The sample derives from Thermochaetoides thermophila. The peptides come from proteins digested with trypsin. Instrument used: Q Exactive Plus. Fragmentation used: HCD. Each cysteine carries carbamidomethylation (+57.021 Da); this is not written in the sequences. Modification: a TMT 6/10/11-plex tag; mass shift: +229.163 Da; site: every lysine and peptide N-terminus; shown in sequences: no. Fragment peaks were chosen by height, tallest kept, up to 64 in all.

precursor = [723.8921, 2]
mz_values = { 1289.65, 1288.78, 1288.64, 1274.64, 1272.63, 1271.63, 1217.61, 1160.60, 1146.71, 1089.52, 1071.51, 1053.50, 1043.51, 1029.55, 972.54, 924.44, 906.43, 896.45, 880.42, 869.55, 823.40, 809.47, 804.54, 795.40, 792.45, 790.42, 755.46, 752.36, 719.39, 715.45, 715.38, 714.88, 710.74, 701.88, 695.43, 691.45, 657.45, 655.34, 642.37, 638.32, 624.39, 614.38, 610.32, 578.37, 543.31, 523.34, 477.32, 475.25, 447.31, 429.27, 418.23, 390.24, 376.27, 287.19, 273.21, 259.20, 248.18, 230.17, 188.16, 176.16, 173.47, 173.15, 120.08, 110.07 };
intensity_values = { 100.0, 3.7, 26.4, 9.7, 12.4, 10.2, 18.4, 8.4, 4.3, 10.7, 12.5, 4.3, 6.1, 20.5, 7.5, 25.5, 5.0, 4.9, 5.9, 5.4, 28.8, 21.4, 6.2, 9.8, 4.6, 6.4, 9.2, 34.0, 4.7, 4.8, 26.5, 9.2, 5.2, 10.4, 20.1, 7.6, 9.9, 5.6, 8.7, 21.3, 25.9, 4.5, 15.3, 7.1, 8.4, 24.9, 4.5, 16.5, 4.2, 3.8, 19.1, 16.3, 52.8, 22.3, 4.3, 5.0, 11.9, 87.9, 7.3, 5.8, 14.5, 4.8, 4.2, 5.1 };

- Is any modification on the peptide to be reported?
  No modifications to list.

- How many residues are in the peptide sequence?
  9 residues.

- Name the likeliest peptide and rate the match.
  GMGYNATFK (99%)

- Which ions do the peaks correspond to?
  * 120.08 = F immonium
* 230.17 = intact tag
* 259.20 = a1
* 287.19 = b1
* 376.27 = y1
* 390.24 = a2
* 418.23 = b2
* 475.25 = b3
* 523.34 = y2
* 610.32 = a4
* 624.39 = y3
* 638.32 = b4
* 695.43 = y4
* 714.88 = precursor-H2O²⁺
* 715.38 = precursor-NH3²⁺
* 752.36 = b5
* 792.45 = y5-NH3
* 795.40 = a6
* 809.47 = y5
* 823.40 = b6
* 896.45 = a7
* 906.43 = b7-H2O
* 924.44 = b7
* 972.54 = y6
* 1029.55 = y7
* 1043.51 = a8
* 1053.50 = b8-H2O
* 1071.51 = b8
* 1160.60 = y8
Likely also present: AGANVILTTK/2 at m/z 723.46, with b3 429.27, y2 477.32, b4 543.31, y3 578.37, b5 642.37, y4 691.45, b6 755.46, y5 804.54